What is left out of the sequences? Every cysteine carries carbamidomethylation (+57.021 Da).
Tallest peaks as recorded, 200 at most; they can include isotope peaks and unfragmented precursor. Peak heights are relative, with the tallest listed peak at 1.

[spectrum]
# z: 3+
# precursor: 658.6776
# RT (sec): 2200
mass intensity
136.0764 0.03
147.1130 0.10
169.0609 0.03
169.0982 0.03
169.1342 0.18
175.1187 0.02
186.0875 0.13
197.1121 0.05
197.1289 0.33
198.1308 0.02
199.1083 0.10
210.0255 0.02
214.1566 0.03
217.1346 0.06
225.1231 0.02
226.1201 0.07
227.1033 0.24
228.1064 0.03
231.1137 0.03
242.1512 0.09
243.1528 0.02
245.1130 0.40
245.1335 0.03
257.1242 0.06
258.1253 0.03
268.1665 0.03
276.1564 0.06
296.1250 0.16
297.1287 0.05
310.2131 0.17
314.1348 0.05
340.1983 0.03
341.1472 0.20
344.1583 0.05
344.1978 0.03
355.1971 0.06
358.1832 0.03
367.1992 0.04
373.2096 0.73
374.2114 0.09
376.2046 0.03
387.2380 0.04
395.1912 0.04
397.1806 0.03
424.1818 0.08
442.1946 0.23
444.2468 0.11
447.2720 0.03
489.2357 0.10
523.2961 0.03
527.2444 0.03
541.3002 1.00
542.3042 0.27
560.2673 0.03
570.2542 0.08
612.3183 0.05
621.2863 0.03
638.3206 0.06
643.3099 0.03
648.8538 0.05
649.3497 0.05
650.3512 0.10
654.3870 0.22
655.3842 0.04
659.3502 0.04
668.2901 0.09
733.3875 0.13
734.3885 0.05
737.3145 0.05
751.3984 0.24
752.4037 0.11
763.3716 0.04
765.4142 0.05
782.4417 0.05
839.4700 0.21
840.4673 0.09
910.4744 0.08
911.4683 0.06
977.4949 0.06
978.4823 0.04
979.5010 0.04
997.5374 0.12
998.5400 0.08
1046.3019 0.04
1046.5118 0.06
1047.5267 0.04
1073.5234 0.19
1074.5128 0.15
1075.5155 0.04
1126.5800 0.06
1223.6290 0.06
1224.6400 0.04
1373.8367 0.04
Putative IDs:
* PVIPQDTPESAGQIPAPEK | 0.99
Chemical formula: C87H140N22O30 | Monoisotopic mass: 1973.0106 Da | Error: +0.2 ppm | Share of listed intensity explained: 74% | Source protein: Uridylate kinase (FUG_LOCUS425948, A0A679NCY0) | Location: 42-60 | Precursor neutral mass: 1973.011 Da | Stretches of unproven order: P1-V2, P4-D6, S10-A11
Assignments: y1 = 147.1130 | y2 = 276.1564 | y3 = 373.2096 | y4 = 444.2468 | y5 = 541.3002 | y6 = 654.3870 | y7 = 782.4417 | y8 = 839.4700 | y10 = 997.5374 | y11 = 1126.5800 | y12 = 1223.6290 | y12²⁺ = 612.3183 | b2 = 197.1289 | b3 = 310.2131 | b6 = 650.3512 | b7 = 751.3984 | b9 = 977.4949 | y3-H2O = 355.1971 | y7-NH3 = 765.4142 | b7-H2O = 733.3875 | b10-H2O = 1046.5118 | a2 = 169.1342 | int PA = 169.0982 | int GQ = 186.0875 | int TP = 199.1083 | int QI-CO = 214.1566 | int PQ = 226.1201 | int PE = 227.1033 | int QI = 242.1512 | int AGQ = 257.1242 | int DTP-H2O = 296.1250 | int DTP = 314.1348 | int PQD = 341.1472 | int SAGQ = 344.1583 | int PAPE = 395.1912 | int PQDT = 442.1946 | int PESAGQ = 570.2542 | int PQDTPE = 668.2901 | b2 M+1 = 198.1308 | int PE M+1 = 228.1064 | int QI M+1 = 243.1528 | int DTP-H2O M+1 = 297.1287 | y3 M+1 = 374.2114 | y5 M+1 = 542.3042 | y6 M+1 = 655.3842 | b7-H2O M+1 = 734.3885 | b7 M+1 = 752.4037 | y8 M+1 = 840.4673 | y10 M+1 = 998.5400 | y12 M+1 = 1224.6400

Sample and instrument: Sample source (organism): Fusarium graminearum. Recorded for this sample: extract: stress granule-enriched fraction. Protease used: trypsin. Instrument used: Q Exactive.